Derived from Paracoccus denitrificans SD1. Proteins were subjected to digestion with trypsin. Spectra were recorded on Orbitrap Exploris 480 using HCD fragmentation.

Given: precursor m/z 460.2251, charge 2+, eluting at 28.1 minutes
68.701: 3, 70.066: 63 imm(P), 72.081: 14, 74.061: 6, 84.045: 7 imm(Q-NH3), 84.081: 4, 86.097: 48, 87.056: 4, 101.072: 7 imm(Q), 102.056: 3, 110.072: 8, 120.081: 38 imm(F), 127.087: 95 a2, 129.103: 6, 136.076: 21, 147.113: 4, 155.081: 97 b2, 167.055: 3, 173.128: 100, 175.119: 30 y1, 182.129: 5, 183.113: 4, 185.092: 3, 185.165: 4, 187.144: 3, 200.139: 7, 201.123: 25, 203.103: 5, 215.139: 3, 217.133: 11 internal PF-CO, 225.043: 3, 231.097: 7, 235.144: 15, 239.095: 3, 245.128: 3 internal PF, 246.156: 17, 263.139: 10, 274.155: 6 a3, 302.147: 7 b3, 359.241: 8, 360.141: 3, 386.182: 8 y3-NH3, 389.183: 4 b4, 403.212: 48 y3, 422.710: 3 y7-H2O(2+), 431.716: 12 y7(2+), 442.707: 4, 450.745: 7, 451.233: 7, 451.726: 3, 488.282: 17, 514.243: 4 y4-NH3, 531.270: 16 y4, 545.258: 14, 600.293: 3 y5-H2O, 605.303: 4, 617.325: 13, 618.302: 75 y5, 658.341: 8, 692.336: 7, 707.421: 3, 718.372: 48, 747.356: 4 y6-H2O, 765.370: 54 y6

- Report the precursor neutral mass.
  By the relation M = (m/z − 1.00728) × 2, M is 918.436 Da.

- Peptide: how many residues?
  Residue count: 8.

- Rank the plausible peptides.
  GPFSQPMR [0.99]
Another precursor seems to contribute: SLTEEIAR, 2+, precursor 459.75. Ions: b2 201.12, y2 246.16, y3 359.24, y4 488.28, y5 617.33, y6 718.37